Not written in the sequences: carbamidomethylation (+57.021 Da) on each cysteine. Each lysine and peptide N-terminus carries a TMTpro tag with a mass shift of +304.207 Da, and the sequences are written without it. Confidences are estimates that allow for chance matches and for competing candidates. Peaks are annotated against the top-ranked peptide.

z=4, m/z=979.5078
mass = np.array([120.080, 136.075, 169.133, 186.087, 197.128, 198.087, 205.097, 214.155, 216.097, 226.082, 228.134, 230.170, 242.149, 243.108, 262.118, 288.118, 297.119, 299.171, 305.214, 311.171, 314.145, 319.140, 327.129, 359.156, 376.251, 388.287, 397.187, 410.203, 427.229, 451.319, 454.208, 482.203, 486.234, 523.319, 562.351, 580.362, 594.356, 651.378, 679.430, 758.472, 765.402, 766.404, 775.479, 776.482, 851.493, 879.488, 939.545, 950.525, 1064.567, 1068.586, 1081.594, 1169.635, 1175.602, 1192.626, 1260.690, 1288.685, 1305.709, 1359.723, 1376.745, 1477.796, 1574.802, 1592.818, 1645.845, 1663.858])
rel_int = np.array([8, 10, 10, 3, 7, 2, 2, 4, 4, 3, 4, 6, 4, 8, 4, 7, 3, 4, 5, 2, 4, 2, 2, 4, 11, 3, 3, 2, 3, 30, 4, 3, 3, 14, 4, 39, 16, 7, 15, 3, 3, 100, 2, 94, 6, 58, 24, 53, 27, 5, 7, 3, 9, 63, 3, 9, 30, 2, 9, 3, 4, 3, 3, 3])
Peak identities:
ion	m/z
y1	451.319
y2	580.362
y3	679.430
y4	776.482
y5	939.545
y6	1068.586
y7	1169.635
b1	376.251
b2	523.319
b3	594.356
b4	651.378
b5	766.404
b6	879.488
b7	950.525
b8	1064.567
b9	1192.626
b10	1305.709
b11	1376.745
b12	1477.796
b13	1592.818
b14	1663.858
y2-H2O	562.351
y4-H2O	758.472
b9-NH3	1175.602
b10-NH3	1288.685
b11-NH3	1359.723
b13-H2O	1574.802
b14-H2O	1645.845
a6	851.493
int(PV-CO)	169.133
int(AN)	186.087
int(PV)	197.128
int(NT-H2O)	198.087
int(FG)	205.097
int(QL-CO)	214.155
int(NT)	216.097
int(VQ)	228.134
int(QL)	242.149
int(NQ)	243.108
int(FN)	262.118
int(ATD)	288.118
int(IAN)	299.171
int(ANQ)	314.145
int(GFN)	319.140
int(ATDA)	359.156
int(IANQ)	427.229
int(YGFN)	482.203
immonium F	120.080
immonium Y	136.075
intact tag	305.214
Call: AFAGDIANQLATDAVQIFGGYGFNTEYPVEK
How sure: confident
Formula: C167[13C]14H270N38[15N]4O54
Mass error: -0.1 ppm
Matched intensity: 94%
Bonds covered: 21 of 30
Organism: Mus musculus
Measured neutral mass: 3914.002 Da
Stretches of unproven order: V15-N24

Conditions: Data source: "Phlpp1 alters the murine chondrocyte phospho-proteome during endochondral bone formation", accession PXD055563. The sample was taken from Mus musculus. Recorded for this sample: material: chondrocytes; extract: total protein (unenriched); fraction: 01. Enzyme used for proteolysis: trypsin. Mass spectrometer used: Orbitrap Fusion Lumos.